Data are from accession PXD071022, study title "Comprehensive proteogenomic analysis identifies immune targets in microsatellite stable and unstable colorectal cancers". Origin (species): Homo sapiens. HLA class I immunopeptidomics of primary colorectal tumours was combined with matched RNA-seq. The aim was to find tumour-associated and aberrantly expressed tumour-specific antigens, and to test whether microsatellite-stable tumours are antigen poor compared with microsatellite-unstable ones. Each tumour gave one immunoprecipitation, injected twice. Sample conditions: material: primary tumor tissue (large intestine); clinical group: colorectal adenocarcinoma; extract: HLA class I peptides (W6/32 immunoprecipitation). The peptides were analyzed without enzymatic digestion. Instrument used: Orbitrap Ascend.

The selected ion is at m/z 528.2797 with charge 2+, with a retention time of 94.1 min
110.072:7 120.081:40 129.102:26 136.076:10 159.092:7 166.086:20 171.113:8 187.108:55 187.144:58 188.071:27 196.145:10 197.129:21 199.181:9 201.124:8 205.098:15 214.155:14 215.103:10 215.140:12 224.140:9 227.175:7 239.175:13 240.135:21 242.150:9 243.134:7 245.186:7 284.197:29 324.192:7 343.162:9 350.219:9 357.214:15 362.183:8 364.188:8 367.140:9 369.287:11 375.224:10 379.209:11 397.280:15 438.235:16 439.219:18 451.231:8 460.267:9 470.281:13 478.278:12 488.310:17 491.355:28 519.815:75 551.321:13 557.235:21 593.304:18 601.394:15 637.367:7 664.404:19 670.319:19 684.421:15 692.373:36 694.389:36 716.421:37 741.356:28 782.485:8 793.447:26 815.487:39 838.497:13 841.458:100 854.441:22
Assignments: 166.086: y1 | 364.188: y3 | 841.458: y7 | 215.103: b2 | 343.162: b3 | 593.304: b5 | 692.373: b6 | 438.235: b4-H2O | 439.219: b4-NH3 | 187.108: a2 | 350.219: int(IHV) | 379.209: int(QIH) | 478.278: int(VQIH) | 110.072: immonium H | 120.081: immonium F
Proposed peptides: {"DVQIHVPTF": 0.99}
Mods: none | Calculated monoisotopic mass: 1054.5447 Da | Error: +0.1 ppm | Share of listed intensity explained: 30% | Cleavages seen: 5 of 8 | Source protein: Interferon-inducible double-stranded RNA-dependent protein kinase activator A (PRKRA, O75569) | Position in protein: 58-66 | Organism: Homo sapiens | Observed mass: 1054.545 Da | Stretches of unproven order: D1-V2, I4-H5, P7-T8
Likely co-fragmented peptide: QLVDIIEKV, charge 2, m/z 528.82; its peaks: 242.150: b2 | 375.224: y3 | 488.310: y4 | 601.394: y5 | 716.421: y6 | 815.487: y7